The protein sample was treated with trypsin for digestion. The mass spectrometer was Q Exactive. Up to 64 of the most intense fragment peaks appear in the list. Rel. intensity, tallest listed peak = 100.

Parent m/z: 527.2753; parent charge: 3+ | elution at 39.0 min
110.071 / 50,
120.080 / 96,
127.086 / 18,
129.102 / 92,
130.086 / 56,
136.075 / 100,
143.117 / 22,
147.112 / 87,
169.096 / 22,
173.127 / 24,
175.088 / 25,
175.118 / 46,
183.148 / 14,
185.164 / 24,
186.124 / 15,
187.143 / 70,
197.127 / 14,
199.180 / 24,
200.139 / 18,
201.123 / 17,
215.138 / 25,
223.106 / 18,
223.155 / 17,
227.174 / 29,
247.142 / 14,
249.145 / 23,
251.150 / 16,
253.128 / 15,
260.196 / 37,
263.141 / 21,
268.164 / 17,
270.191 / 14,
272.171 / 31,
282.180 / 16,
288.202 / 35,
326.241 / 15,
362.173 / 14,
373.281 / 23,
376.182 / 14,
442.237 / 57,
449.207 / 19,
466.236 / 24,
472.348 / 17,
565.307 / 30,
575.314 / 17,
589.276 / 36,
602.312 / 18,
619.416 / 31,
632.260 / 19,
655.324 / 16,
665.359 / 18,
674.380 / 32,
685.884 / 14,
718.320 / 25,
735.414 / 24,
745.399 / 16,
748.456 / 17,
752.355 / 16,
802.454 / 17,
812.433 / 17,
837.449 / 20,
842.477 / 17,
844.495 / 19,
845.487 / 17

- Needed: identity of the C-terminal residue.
  Lysine, symbol K.

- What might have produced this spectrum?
    LRGDM(ox)ENEFVLIK	99%

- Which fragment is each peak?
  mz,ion
120.08,imm F
127.09,b2-NH3²⁺
129.10,y1-H2O
130.09,y1-NH3
147.11,y1
187.14,y3²⁺
260.20,y2
270.19,b2
326.24,VLI internal
373.28,y3
442.24,b4
472.35,y4
589.28,b5
619.42,y5
718.32,b6
748.46,y6
844.50,y7-H2O

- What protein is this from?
  Keratin, type II cytoskeletal 8 (KRT8, A0A8C0TLW9), residues 193 to 205.

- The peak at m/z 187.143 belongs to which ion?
  At m/z 187.143 the ion is y3²⁺, which denotes the last 3 residues (LIK), charge 2+.

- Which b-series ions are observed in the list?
  b2, b4, b5 and b6.